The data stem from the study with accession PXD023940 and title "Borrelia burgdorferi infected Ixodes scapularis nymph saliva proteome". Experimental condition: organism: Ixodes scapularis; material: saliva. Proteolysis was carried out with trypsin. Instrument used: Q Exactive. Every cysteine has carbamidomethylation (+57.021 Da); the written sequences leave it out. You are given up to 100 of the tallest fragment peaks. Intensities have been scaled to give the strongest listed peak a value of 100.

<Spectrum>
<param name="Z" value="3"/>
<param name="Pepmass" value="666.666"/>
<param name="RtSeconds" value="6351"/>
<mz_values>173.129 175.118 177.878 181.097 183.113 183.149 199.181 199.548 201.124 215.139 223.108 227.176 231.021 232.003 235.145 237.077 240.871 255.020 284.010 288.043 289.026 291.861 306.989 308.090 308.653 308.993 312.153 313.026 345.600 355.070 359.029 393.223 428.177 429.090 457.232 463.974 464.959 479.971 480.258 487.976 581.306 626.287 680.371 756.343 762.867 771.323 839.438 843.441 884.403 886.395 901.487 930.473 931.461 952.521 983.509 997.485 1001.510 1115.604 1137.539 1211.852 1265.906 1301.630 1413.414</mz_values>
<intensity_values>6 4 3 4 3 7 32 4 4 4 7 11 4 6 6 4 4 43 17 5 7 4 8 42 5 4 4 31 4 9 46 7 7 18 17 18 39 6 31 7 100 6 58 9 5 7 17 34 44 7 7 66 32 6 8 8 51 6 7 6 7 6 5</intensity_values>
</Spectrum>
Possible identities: {"IIDDPSDQLASYVTSAFR": "99%"}
PTMs: none; Backbone bonds with an ion: 12 of 17; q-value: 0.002; Observed mass: 1996.976 Da; Peptide ends: one end was not made by the enzyme; Order not shown by the fragments: P5-D7, A16-F17
Fragment annotation: 173.13 internal VT-CO; 175.12 y1; 183.11 internal VT-H2O; 199.18 a2; 201.12 internal VT; 227.18 b2; 393.22 y3; 428.18 internal PSDQ; 457.23 b4; 480.26 y4; 581.31 y5; 680.37 y6; 756.34 b7; 762.87 y14-NH3++; 843.44 y7; 884.40 b8; 930.47 y8; 983.51 y9-H2O; 997.49 b9; 1001.51 y9; 1137.54 b11-H2O